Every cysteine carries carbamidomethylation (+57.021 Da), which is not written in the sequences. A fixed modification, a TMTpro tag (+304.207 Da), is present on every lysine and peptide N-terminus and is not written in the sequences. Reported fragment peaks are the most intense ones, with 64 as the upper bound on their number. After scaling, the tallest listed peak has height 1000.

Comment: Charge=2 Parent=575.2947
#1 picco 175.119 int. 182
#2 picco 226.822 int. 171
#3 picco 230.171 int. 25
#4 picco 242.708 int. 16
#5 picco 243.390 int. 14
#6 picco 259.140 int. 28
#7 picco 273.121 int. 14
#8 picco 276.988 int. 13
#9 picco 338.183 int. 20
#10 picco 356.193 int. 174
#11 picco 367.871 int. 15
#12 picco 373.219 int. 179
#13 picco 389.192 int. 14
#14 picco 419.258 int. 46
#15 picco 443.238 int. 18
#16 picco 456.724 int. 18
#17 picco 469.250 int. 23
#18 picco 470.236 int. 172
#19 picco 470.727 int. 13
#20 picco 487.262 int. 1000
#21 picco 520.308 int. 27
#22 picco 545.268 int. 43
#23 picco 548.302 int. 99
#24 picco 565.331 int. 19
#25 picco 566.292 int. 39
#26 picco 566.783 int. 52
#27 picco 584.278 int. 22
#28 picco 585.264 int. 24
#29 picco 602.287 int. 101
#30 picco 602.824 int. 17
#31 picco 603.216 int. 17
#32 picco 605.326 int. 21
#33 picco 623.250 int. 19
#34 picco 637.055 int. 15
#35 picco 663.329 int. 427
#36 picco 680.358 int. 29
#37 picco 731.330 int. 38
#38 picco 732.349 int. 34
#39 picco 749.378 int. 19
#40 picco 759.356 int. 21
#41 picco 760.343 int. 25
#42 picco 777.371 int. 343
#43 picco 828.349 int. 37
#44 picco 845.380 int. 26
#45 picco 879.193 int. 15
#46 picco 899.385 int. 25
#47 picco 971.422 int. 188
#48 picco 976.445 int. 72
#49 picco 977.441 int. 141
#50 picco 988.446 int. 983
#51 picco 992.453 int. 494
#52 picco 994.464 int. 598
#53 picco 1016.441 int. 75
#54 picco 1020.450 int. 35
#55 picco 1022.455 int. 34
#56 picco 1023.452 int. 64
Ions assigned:
- 175.119: y1
- 373.219: y3
- 487.262: y4
- 602.287: y5
- 731.330: y6
- 419.258: b1
- 548.302: b2
- 663.329: b3
- 777.371: b4
- 259.140: y2-17
- 356.193: y3-17
- 469.250: y4-18
- 470.236: y4-17
- 584.278: y5-18
- 585.264: y5-17
- 759.356: b4-18
- 760.343: b4-17
- 520.308: a2
- 749.378: a4
- 566.292: prec-18^2+
- 566.783: prec-17^2+
Best hit: NEDNPTR (confidence 99%)
PTMs: only the fixed ones
Molecular formula: C40[13C]7H77N13[15N]2O18
Monoisotopic mass: 1148.5747 Da
Cleavages seen: 5 of 6
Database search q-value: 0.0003
Precursor neutral mass: 1148.575 Da

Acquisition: Peptides were generated by digestion with trypsin. Instrument = Orbitrap Fusion Lumos.